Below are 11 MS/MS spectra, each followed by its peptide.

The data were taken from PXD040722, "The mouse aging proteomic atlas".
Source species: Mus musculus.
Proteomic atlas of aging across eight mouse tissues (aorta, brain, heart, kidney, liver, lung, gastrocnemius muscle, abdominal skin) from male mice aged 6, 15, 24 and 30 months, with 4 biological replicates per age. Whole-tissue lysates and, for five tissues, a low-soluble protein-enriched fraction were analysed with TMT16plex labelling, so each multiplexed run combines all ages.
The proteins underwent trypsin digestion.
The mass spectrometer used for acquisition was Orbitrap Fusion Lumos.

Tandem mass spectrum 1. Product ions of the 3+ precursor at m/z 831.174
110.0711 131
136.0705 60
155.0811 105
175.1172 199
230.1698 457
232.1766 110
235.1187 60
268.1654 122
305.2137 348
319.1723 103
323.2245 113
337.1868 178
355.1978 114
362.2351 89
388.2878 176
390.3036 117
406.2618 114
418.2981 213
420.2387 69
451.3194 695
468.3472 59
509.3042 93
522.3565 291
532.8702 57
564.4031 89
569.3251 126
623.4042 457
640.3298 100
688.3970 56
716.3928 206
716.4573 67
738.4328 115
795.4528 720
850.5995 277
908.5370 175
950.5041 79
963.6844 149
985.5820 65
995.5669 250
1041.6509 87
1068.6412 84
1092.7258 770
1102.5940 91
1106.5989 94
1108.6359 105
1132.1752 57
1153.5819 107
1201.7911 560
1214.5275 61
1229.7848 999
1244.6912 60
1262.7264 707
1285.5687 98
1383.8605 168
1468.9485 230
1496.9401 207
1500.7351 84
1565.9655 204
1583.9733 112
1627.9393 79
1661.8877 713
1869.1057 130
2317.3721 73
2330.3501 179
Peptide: [+304.2071]-IK[+304.2071]IEHPGLSIGDTAK[+304.2071] 0.99
Chemical formula: C94[13C]21H194N22[15N]6O31
Cleavages seen: 13 of 14
Protein match: High mobility group protein B2 (Hmgb2, P30681)
Location: 113-127
Matched peaks:
451.3194 → y1
522.3565 → y2
623.4042 → y3
738.4328 → y4
795.4528 → y5
908.5370 → y6
995.5669 → y7
1262.7264 → y10
418.2981 → b1
850.5995 → b2
963.6844 → b3
1092.7258 → b4
1229.7848 → b5
1383.8605 → b7
1496.9401 → b8
1583.9733 → b9
1869.1057 → b12
985.5820 → b13^2+
1565.9655 → b9-18
390.3036 → a1
1201.7911 → a5
1468.9485 → a8
155.0811 → internal PG
235.1187 → internal HP
268.1654 → internal PGL
355.1978 → internal PGLS
110.0711 → imm(H)
305.2137 → whole tag

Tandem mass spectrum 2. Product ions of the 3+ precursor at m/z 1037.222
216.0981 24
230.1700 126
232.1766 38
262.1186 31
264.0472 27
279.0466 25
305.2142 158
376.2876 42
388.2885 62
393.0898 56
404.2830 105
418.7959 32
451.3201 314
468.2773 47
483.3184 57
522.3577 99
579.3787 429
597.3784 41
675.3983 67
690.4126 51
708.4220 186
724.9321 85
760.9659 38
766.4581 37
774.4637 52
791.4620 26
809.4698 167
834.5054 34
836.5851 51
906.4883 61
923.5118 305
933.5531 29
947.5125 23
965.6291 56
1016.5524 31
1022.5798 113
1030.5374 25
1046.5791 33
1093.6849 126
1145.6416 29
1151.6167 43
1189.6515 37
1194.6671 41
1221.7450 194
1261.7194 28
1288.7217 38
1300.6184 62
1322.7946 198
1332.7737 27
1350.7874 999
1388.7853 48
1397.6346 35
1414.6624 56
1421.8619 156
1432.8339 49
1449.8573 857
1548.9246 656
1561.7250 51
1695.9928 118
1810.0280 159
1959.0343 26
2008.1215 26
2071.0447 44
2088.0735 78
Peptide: [+304.2071]-VK[+304.2071]EQQEVVFNC[+45.9877]EVNTEGAK[+304.2071] 0.90
Protein match: Titin (Ttn, A2ASS6)
Location: 14440-14458
Matched peaks:
451.3201 → y1
522.3577 → y2
579.3787 → y3
708.4220 → y4
809.4698 → y5
923.5118 → y6
1022.5798 → y7
1151.6167 → y8
1300.6184 → y9
1414.6624 → y10
1561.7250 → y11
404.2830 → b1
836.5851 → b2
418.7959 → b2^2+
965.6291 → b3
483.3184 → b3^2+
1093.6849 → b4
1221.7450 → b5
1350.7874 → b6
1449.8573 → b7
1548.9246 → b8
1695.9928 → b9
1810.0280 → b10
1959.0343 → b11
2088.0735 → b12
690.4126 → y4-18
791.4620 → y5-18
906.4883 → y6-17
1397.6346 → y10-17
1332.7737 → b6-18
1432.8339 → b7-17
766.4581 → b8-17^2+
2071.0447 → b12-17
376.2876 → a1
1322.7946 → a6
1421.8619 → a7
216.0981 → internal NT
262.1186 → internal FN
264.0472 → internal NC[+45.9877]
279.0466 → internal C[+45.9877]E
393.0898 → internal NC[+45.9877]E
305.2142 → whole tag

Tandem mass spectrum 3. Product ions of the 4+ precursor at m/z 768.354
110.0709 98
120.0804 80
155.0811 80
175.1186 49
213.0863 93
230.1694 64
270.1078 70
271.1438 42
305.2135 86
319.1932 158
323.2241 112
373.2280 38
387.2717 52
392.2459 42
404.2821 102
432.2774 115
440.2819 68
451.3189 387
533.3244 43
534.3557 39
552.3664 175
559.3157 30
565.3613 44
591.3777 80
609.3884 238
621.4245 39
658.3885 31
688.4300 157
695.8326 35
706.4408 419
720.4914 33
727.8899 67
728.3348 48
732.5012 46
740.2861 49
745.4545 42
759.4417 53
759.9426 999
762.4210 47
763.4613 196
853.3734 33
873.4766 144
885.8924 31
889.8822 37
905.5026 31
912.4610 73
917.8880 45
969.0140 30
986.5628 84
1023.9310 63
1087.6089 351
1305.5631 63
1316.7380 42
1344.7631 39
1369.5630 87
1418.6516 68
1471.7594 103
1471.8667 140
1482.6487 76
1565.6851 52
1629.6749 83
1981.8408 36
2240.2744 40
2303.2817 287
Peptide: [+304.2071]-DM[+15.9949]HGDSEYNIM[+15.9949]FGPDIC[+45.9877]GPGTK[+304.2071] 0.90
Protein match: Calreticulin (Calr, P14211)
Location: 121-142
Matched peaks:
451.3189 → y1
552.3664 → y2
609.3884 → y3
706.4408 → y4
763.4613 → y5
912.4610 → y6
1369.5630 → b9
1482.6487 → b10
1629.6749 → b11
534.3557 → y2-18
591.3777 → y3-18
688.4300 → y4-18
745.4545 → y5-18
373.2280 → y5-18^2+
1305.5631 → b9-64
1418.6516 → b10-64
1565.6851 → b11-64
1981.8408 → b15-64
392.2459 → a1
270.1078 → internal GPD
110.0709 → imm(H)
120.0804 → imm(F)
305.2135 → whole tag

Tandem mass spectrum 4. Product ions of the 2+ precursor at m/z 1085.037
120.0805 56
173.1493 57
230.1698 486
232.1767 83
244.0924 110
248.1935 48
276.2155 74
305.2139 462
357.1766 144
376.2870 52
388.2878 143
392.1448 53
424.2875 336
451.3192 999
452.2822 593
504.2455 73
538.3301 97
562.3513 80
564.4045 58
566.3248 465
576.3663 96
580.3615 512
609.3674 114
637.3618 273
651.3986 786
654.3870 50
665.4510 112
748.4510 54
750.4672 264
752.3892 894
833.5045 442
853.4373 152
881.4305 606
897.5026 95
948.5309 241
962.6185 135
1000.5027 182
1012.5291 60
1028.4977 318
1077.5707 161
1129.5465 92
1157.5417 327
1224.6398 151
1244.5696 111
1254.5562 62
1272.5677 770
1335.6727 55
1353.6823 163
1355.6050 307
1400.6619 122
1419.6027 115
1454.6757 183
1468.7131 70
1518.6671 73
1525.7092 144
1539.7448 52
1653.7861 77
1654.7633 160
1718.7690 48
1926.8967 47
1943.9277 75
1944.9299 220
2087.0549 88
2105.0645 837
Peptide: [+304.2071]-FNADEFEDM[+15.9949]VAEK[+304.2071] 0.99
Chemical formula: C83[13C]14H147N17[15N]4O32S
Cleavages seen: 12 of 12
Matched peaks:
451.3192 → y1
580.3615 → y2
651.3986 → y3
750.4672 → y4
897.5026 → y5
1012.5291 → y6
452.2822 → b1
566.3248 → b2
637.3618 → b3
752.3892 → b4
881.4305 → b5
1028.4977 → b6
1157.5417 → b7
1272.5677 → b8
1419.6027 → b9
1518.6671 → b10
562.3513 → y2-18
833.5045 → y5-64
948.5309 → y6-64
1077.5707 → y7-64
1224.6398 → y8-64
1353.6823 → y9-64
1400.6619 → y9-17
1468.7131 → y10-64
1539.7448 → y11-64
1653.7861 → y12-64
1254.5562 → b8-18
1355.6050 → b9-64
1454.6757 → b10-64
1525.7092 → b11-64
1654.7633 → b12-64
424.2875 → a1
538.3301 → a2
609.3674 → a3
853.4373 → a5
1000.5027 → a6
1129.5465 → a7
1244.5696 → a8
392.1448 → internal DEF
120.0805 → imm(F)
305.2139 → whole tag

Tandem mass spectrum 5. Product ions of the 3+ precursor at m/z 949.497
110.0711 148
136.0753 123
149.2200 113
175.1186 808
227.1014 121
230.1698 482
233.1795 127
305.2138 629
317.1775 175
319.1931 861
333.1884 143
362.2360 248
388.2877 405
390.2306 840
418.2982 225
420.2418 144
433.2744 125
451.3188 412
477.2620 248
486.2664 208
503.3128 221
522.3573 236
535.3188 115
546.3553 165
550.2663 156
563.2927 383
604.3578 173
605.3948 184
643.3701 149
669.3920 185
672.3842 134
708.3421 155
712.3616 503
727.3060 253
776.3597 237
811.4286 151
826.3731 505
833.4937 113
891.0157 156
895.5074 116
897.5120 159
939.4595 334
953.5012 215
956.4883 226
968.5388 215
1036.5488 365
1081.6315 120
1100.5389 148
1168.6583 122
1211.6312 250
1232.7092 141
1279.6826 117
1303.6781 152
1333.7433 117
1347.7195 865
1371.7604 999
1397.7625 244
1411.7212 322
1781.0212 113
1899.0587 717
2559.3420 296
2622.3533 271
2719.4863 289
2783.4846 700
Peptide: [+304.2071]-GDC[+45.9877]TVLK[+304.2071]PTLM[+15.9949]AAVPEIM[+15.9949]DR 0.90
Protein match: Long-chain-fatty-acid--CoA ligase 4 (Acsl4, Q9QUJ7)
Location: 361-380
Matched peaks:
175.1186 → y1
550.2663 → y4
776.3597 → y6
362.2360 → b1
477.2620 → b2
727.3060 → b4
826.3731 → b5
939.4595 → b6
1371.7604 → b7
486.2664 → y4-64
712.3616 → y6-64
811.4286 → y7-64
953.5012 → y9-64
1100.5389 → y10-64
1411.7212 → y13-64
305.2138 → whole tag

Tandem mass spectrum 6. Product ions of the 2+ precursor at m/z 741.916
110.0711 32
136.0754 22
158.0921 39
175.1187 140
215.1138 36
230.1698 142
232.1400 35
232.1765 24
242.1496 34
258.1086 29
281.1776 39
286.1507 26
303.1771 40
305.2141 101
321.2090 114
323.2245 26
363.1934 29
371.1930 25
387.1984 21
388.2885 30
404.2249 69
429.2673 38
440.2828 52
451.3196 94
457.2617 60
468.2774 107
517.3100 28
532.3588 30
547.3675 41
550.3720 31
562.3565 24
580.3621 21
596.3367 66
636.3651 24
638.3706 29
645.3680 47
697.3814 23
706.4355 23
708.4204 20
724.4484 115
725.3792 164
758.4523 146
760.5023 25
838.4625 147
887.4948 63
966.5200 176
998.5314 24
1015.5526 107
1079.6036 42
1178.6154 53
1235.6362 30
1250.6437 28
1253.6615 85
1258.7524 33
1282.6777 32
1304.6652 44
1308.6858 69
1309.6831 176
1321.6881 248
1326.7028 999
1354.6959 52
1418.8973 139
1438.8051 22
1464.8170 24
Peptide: [+304.2071]-YQELQITAGR 0.99
Chemical formula: C59[13C]7H108N16[15N]2O20
Cleavages seen: 9 of 9
Matched peaks:
175.1187 → y1
232.1400 → y2
303.1771 → y3
404.2249 → y4
517.3100 → y5
645.3680 → y6
758.4523 → y7
887.4948 → y8
1015.5526 → y9
468.2774 → b1
596.3367 → b2
725.3792 → b3
838.4625 → b4
966.5200 → b5
1079.6036 → b6
158.0921 → y1-17
215.1138 → y2-17
286.1507 → y3-17
387.1984 → y4-17
998.5314 → y9-17
440.2828 → a1
697.3814 → a3
371.1930 → internal QEL
136.0754 → imm(Y)
305.2141 → whole tag

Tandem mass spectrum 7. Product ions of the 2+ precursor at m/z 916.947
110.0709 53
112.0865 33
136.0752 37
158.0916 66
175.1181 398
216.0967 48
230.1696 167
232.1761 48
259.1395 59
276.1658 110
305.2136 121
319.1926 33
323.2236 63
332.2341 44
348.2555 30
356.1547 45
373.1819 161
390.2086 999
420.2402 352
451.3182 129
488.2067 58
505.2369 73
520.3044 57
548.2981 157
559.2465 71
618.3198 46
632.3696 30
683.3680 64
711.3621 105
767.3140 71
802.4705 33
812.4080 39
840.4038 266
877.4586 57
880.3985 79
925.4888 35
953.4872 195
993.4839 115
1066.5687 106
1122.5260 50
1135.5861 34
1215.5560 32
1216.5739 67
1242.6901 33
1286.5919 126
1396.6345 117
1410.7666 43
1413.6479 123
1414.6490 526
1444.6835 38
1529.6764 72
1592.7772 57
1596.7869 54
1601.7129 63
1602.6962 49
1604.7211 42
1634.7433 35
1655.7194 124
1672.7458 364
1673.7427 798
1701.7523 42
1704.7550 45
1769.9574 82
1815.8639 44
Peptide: [+304.2071]-DQYELLC[+45.9877]LDNTR 0.90
Protein match: Serotransferrin (Tf, Q921I1)
Location: 240-251
Matched peaks:
175.1181 → y1
276.1658 → y2
390.2086 → y3
505.2369 → y4
618.3198 → y5
767.3140 → y6
880.3985 → y7
993.4839 → y8
1122.5260 → y9
1413.6479 → y11
420.2402 → b1
548.2981 → b2
711.3621 → b3
840.4038 → b4
953.4872 → b5
1066.5687 → b6
158.0916 → y1-17
259.1395 → y2-17
373.1819 → y3-17
488.2067 → y4-17
520.3044 → a2
683.3680 → a3
812.4080 → a4
925.4888 → a5
216.0967 → internal NT
112.0865 → imm(R-17)
136.0752 → imm(Y)
305.2136 → whole tag

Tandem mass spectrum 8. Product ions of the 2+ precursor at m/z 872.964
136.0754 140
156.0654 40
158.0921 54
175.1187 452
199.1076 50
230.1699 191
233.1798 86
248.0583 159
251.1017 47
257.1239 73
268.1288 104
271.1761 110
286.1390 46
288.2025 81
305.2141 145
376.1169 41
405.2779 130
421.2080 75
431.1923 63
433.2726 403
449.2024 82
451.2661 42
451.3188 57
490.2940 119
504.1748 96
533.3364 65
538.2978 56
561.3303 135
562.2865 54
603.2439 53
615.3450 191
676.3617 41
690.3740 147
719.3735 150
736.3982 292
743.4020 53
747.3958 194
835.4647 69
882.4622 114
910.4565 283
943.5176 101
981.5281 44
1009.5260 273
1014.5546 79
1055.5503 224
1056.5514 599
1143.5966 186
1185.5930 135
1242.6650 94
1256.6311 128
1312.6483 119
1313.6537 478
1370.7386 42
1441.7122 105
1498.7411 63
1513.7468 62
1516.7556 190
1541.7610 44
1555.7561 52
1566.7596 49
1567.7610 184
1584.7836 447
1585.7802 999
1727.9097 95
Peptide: [+304.2071]-QGAEGYVPTSYLR 0.99
Chemical formula: C72[13C]7H122N18[15N]2O24
Cleavages seen: 11 of 12
Protein match: Cdc42-interacting protein 4 (Trip10, Q8CJ53)
Location: 587-599
Matched peaks:
175.1187 → y1
288.2025 → y2
451.2661 → y3
538.2978 → y4
736.3982 → y6
835.4647 → y7
1055.5503 → y9
1312.6483 → y12
433.2726 → b1
490.2940 → b2
561.3303 → b3
690.3740 → b4
747.3958 → b5
910.4565 → b6
1009.5260 → b7
158.0921 → y1-17
271.1761 → y2-17
719.3735 → y6-17
405.2779 → a1
533.3364 → a3
882.4622 → a6
981.5281 → a7
268.1288 → internal PTS-18
286.1390 → internal PTS
449.2024 → internal EGYV
562.2865 → internal PTSYL
136.0754 → imm(Y)
305.2141 → whole tag

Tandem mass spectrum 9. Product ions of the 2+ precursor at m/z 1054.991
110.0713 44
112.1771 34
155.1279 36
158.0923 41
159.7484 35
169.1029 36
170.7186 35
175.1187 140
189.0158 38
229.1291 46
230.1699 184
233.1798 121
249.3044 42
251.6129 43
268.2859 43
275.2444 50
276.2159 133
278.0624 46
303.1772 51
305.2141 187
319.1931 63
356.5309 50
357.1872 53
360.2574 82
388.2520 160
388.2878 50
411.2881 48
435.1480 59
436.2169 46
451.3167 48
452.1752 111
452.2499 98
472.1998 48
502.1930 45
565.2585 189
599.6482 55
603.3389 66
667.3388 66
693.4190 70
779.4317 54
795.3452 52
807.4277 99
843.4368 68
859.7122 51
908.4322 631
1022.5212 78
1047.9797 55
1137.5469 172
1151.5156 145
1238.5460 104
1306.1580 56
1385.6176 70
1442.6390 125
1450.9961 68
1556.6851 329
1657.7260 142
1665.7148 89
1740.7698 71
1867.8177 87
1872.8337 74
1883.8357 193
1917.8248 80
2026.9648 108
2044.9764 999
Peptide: [+304.2071]-M[+15.9949]TNGFSGADLTEIC[+45.9877]QR 0.90
Protein match: Transitional endoplasmic reticulum ATPase (Vcp, Q01853)
Location: 678-693
Matched peaks:
175.1187 → y1
303.1772 → y2
452.1752 → y3
565.2585 → y4
795.3452 → y6
908.4322 → y7
1151.5156 → y10
1238.5460 → y11
1385.6176 → y12
1442.6390 → y13
1556.6851 → y14
1657.7260 → y15
452.2499 → b1
667.3388 → b3
158.0923 → y1-17
435.1480 → y3-17
603.3389 → b3-64
807.4277 → b5-64
1022.5212 → b8-64
1137.5469 → b9-64
1917.8248 → b15-17
305.2141 → whole tag

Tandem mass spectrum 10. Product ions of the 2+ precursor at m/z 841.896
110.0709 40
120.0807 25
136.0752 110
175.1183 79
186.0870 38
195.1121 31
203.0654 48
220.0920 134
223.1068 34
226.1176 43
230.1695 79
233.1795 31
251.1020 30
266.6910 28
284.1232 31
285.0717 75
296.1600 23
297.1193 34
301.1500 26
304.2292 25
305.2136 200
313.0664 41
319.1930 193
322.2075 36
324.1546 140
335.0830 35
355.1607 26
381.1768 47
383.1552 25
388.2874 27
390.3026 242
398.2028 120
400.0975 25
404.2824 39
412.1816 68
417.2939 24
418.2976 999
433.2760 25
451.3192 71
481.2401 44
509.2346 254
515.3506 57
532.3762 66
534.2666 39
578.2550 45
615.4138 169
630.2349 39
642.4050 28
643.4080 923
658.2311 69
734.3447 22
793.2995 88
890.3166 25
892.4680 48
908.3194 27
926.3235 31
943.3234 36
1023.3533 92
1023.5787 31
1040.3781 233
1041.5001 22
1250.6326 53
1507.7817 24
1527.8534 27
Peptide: [+304.2071]-LPQPPEGQC[+45.9877]YSN 0.90
Matched peaks:
220.0920 → y2
383.1552 → y3
943.3234 → y8
1040.3781 → y9
418.2976 → b1
515.3506 → b2
643.4080 → b3
1023.5787 → b7
203.0654 → y2-17
1023.3533 → y9-17
390.3026 → a1
615.4138 → a3
186.0870 → internal GQ
195.1121 → internal PP
223.1068 → internal YS-28
226.1176 → internal PQ
251.1020 → internal YS
284.1232 → internal PEG
285.0717 → internal C[+45.9877]Y-28
313.0664 → internal C[+45.9877]Y
324.1546 → internal PPE
335.0830 → internal GQC[+45.9877]
381.1768 → internal PPEG
400.0975 → internal C[+45.9877]YS
412.1816 → internal PEGQ
509.2346 → internal PPEGQ
658.2311 → internal PPEGQC[+45.9877]
136.0752 → imm(Y)
305.2136 → whole tag

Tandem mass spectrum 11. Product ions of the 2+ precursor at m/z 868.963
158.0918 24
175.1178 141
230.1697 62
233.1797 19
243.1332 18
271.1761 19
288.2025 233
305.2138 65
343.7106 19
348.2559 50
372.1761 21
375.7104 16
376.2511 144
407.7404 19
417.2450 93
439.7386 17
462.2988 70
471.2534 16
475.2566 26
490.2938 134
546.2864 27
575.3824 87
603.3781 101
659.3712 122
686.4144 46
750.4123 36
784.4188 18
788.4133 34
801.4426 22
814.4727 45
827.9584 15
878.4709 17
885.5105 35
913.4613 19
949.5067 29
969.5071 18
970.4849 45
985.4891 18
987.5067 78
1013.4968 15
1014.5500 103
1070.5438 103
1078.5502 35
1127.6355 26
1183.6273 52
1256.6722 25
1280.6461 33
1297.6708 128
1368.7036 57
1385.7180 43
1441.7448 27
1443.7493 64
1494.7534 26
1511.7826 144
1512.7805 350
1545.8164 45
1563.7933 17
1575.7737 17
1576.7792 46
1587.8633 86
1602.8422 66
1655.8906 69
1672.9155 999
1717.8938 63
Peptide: [+304.2071]-ANLM[+15.9949]QAEIEELR 0.99
Chemical formula: C67[13C]7H126N18[15N]2O25S
Cleavages seen: 11 of 11
Protein match: Myosin-4 (Myh4, Q5SX39)
Location: 1682-1693
Matched peaks:
175.1178 → y1
288.2025 → y2
417.2450 → y3
546.2864 → y4
659.3712 → y5
788.4133 → y6
987.5067 → y8
376.2511 → b1
490.2938 → b2
603.3781 → b3
750.4123 → b4
878.4709 → b5
949.5067 → b6
1078.5502 → b7
158.0918 → y1-17
271.1761 → y2-17
969.5071 → y8-18
970.4849 → y8-17
1070.5438 → y9-64
1183.6273 → y10-64
1297.6708 → y11-64
686.4144 → b4-64
814.4727 → b5-64
885.5105 → b6-64
1014.5500 → b7-64
1127.6355 → b8-64
1256.6722 → b9-64
1385.7180 → b10-64
348.2559 → a1
462.2988 → a2
575.3824 → a3
372.1761 → internal EIE
305.2138 → whole tag